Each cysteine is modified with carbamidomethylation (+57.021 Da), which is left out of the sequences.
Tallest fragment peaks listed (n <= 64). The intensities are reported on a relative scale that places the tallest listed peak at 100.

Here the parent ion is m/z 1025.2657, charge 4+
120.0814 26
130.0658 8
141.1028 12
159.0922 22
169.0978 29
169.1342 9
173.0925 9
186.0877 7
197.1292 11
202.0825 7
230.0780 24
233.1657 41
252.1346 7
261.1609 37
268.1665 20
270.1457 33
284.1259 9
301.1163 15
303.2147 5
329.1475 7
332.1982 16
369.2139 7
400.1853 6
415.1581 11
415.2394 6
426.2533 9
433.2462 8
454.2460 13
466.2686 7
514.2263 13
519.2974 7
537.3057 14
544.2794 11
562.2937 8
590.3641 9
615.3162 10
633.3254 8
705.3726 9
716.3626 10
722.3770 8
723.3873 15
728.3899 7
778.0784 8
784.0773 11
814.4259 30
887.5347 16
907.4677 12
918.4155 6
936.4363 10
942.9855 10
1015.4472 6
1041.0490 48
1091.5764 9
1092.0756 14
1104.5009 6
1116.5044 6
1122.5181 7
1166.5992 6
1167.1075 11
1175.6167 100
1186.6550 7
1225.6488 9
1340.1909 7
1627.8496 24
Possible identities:
1. LFATEATSDWLNAN(+0.98)NVPATPVAWPSQEGQNPSLSSIRK | 0.30
2. LFATEATSDWLNANN(+0.98)VPATPVAWPSQEGQNPSLSSIRK | 0.25
3. LFATEATSDWLN(+0.98)ANNVPATPVAWPSQEGQNPSLSSIRK | 0.25
4. anything else | 0.20
Protein match: Carbamoyl-phosphate synthase [ammonia], mitochondrial (CPS1, P31327); Residues: 1388-1425; Taxon: Homo sapiens
Annotated peaks under the best match:
y2 +RK: 303.2147
y5 +SSI: 590.3641
y8 +PSL: 887.5347
y11 +GQN: 1186.6550
y13++ +QE: 722.3770
y15 +PS: 1627.8496
y15++: 814.4259
y16++ +W: 907.4677
y17++ +A: 942.9855
y19++ +PV: 1041.0490
y20++ +T: 1091.5764
y22++ +PA: 1175.6167
y22+++: 784.0773
b2 +LF: 261.1609
b3 +A: 332.1982
b4 +T: 433.2462
b5 +E: 562.2937
b6 +A: 633.3254
b9 +TSD: 936.4363
b10 +W: 1122.5181
y22-H2O++: 1166.5992
y22-NH3++: 1167.1075
b4-H2O: 415.2394
b5-H2O: 544.2794
b6-H2O: 615.3162
b7-H2O: 716.3626
b9-H2O: 918.4155
b10-H2O: 1104.5009
a2: 233.1657
int(PA-CO): 141.1028
int(PA): 169.0978
int(VP-CO): 169.1342
int(AT): 173.0925
int(NA): 186.0877
int(VP): 197.1292
int(N(+0.98)N-CO): 202.0825
int(N(+0.98)N): 230.0780
int(PAT-H2O): 252.1346
int(VPA): 268.1665
int(PAT): 270.1457
int(NAN(+0.98)): 301.1163
int(N(+0.98)NV): 329.1475
int(VPAT): 369.2139
int(AN(+0.98)NV): 400.1853
int(NAN(+0.98)N): 415.1581
int(PVAW): 454.2460
int(PATPV): 466.2686
int(PATPVA): 537.3057
imm(F): 120.0814
imm(W): 159.0922
y20++ isotope: 1092.0756

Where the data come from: The analysed material came from Homo sapiens. Sample conditions: method: Q Exactive, LC-MS/MS. Digestion protease: trypsin. The fragments were produced by HCD.